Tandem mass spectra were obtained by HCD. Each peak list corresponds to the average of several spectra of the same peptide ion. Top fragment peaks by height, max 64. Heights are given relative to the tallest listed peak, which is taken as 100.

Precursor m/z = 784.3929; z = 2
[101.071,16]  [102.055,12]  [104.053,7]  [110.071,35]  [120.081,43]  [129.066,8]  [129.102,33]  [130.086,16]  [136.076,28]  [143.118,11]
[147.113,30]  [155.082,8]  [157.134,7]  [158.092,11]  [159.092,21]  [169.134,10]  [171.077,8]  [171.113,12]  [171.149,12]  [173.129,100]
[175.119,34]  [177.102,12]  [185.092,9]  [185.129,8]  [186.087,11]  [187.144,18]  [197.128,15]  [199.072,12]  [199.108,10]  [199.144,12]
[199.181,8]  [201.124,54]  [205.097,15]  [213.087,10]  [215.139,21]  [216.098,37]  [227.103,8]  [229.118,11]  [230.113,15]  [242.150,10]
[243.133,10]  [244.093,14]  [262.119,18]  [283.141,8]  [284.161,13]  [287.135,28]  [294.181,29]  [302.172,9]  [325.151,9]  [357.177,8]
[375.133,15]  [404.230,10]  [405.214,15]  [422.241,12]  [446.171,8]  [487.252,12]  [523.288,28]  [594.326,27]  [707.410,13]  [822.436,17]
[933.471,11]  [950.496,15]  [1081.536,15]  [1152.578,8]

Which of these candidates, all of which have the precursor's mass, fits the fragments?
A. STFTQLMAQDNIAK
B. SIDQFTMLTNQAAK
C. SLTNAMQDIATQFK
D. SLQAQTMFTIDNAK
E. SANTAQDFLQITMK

It's C: SLTNAMQDIATQFK. Matching b and y ions: 1 for A, 2 for B, 13 for C, 2 for D and 1 for E.

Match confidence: 99%
What each peak is:
101.071  Q immonium
104.053  M immonium
120.081  F immonium
129.102  y1-H2O
130.086  y1-NH3
147.113  y1
157.134  int IA-CO
158.092  int NA-CO
173.129  a2
185.129  int IA
186.087  int NA
187.144  int LT-CO
197.128  int LT-H2O
201.124  b2
215.139  int LT
216.098  int TN
229.118  int DI
230.113  int TQ
244.093  int QD
284.161  b3-H2O
287.135  int TNA
294.181  y2
302.172  b3
357.177  int QDI
375.133  int MQD
404.230  y3-H2O
405.214  y3-NH3
422.241  y3
446.171  int AMQD
487.252  b5
523.288  y4
594.326  y5
707.410  y6
822.436  y7
933.471  y8-NH3
950.496  y8
1081.536  y9
1152.578  y10